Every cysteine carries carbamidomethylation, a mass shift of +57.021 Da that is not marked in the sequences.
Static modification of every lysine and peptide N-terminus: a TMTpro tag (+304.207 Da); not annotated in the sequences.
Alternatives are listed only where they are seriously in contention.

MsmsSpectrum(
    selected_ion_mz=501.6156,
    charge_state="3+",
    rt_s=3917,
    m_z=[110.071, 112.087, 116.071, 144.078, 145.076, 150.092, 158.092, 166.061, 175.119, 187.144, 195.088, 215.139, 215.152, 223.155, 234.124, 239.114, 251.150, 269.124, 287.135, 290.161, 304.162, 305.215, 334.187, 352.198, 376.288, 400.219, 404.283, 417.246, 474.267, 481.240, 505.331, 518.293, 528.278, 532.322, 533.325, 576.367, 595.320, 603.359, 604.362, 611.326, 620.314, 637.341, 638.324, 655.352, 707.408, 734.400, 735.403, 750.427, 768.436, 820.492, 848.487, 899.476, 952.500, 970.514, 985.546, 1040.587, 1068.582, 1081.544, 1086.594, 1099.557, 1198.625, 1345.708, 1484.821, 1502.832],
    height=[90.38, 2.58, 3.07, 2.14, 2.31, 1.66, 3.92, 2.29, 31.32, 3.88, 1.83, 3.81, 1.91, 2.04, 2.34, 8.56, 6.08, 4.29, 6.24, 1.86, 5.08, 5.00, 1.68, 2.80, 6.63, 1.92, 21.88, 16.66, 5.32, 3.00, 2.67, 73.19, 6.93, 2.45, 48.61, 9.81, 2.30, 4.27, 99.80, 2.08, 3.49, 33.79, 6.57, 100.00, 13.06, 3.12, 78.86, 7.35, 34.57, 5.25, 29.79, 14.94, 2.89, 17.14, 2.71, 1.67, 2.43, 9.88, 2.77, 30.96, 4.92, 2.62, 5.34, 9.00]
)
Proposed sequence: VEAMLHTLER - 0.99
PTMs: only the fixed ones
Calculated mass: 1501.8247 Da
Cleavages seen: 9 of 9
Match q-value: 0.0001
Protein: Metabotropic glutamate receptor 5 (Grm5, P31424)
Location: 69-78
Explained peaks:
| m/z | ion |
|---|---|
| 175.119 | y1 |
| 304.162 | y2 |
| 417.246 | y3 |
| 518.293 | y4 |
| 655.352 | y5 |
| 768.436 | y6 |
| 899.476 | y7 |
| 970.514 | y8 |
| 1099.557 | y9 |
| 404.283 | b1 |
| 533.325 | b2 |
| 604.362 | b3 |
| 735.403 | b4 |
| 848.487 | b5 |
| 985.546 | b6 |
| 1086.594 | b7 |
| 158.092 | y1-NH3 |
| 287.135 | y2-NH3 |
| 400.219 | y3-NH3 |
| 637.341 | y5-H2O |
| 638.324 | y5-NH3 |
| 750.427 | y6-H2O |
| 952.500 | y8-H2O |
| 1081.544 | y9-H2O |
| 1068.582 | b7-H2O |
| 376.288 | a1 |
| 505.331 | a2 |
| 576.367 | a3 |
| 707.408 | a4 |
| 820.492 | a5 |
| 1502.832 | parent |
| 187.144 | int TL-CO |
| 215.139 | int TL |
| 223.155 | int LH-CO |
| 239.114 | int HT |
| 251.150 | int LH |
| 334.187 | int LHT-H2O |
| 352.198 | int LHT |
| 481.240 | int HTLE |
| 110.071 | imm(H) |
| 112.087 | imm(R-NH3) |
| 305.215 | whole tag |

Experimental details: The biological material was derived from Rattus norvegicus. Recorded for this sample: material: hippocampus; time: aged (70 weeks old at start); tmt mix: ethanol gavage and water gavage rats; fraction: 3. Cleavage enzyme: trypsin. The instrument in this experiment was Q Exactive HF.